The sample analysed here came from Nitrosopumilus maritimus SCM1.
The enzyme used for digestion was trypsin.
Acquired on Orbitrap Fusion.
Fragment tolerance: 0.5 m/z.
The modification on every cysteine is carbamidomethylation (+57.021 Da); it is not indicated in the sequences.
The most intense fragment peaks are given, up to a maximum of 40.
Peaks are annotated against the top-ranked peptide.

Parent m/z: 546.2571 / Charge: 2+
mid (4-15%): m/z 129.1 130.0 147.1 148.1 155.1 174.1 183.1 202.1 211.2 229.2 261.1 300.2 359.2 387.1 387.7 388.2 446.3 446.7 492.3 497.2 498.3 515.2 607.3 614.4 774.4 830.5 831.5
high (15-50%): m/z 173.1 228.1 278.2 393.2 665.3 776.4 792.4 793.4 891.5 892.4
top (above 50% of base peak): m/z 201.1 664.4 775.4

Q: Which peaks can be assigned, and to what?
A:
mz,ion
147.1,y(1)
278.2,y(2)
393.2,y(3)
492.3,y(4)
607.3,y(5)
664.4,y(6)
792.4,y(7)
891.5,y(8)
446.3,y(8)^2
201.1,b(2)
300.2,b(3)
129.1,y(1)-H2O
261.1,y(2)-NH3
774.4,y(7)-H2O
775.4,y(7)-NH3
387.7,y(7)-H2O^2
183.1,b(2)-H2O
173.1,a(2)
665.3,y(6) isotope
776.4,y(7)-NH3 isotope
793.4,y(7) isotope
892.4,y(8) isotope

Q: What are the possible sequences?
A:
  AEVQGDVDMK 99%

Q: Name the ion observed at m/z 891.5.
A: m/z 891.5 is labelled y(8), which refers to the last 8 residues (VQGDVDMK), charge 1+.